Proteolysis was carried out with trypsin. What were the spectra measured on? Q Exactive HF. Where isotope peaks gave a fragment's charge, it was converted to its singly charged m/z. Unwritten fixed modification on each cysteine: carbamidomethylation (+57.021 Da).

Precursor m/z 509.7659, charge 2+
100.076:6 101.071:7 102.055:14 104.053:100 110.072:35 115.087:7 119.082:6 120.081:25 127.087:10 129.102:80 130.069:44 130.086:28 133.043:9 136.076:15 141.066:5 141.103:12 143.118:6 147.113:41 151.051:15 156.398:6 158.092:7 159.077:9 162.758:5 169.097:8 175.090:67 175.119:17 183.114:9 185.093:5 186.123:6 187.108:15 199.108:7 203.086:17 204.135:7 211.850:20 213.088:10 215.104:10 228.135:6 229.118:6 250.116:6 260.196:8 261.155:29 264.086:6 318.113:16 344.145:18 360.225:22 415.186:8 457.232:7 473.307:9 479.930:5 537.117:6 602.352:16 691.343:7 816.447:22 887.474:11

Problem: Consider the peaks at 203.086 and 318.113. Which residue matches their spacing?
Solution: The residue mass of aspartate (D) is 115.027, which matches the gap of 115.027.

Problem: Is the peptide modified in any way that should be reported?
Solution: No, none to report.

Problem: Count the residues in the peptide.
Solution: The peptide is 10 residues long.

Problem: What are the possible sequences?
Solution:
  MADVEIVGGK | 99%

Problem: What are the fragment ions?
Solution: {"147.113": "y(1)", "204.135": "y(2)", "261.155": "y(3)", "360.225": "y(4)", "473.307": "y(5)", "602.352": "y(6)", "816.447": "y(8)", "203.086": "b(2)", "318.113": "b(3)", "129.102": "y(1)-H2O", "130.086": "y(1)-NH3", "186.123": "y(2)-H2O", "187.108": "y(2)-NH3", "175.090": "a(2)", "215.104": "int(DV)", "229.118": "int(VE)", "344.145": "int(DVE)", "415.186": "int(ADVE)", "457.232": "int(DVEI)", "102.055": "imm(E)", "104.053": "imm(M)"}

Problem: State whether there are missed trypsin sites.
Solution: There are none.

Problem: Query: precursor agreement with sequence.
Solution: The m/z should be 509.7655 in theory, so the error is +0.8 ppm.

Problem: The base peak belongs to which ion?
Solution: m/z 104.053: imm(M), the immonium ion of methionine.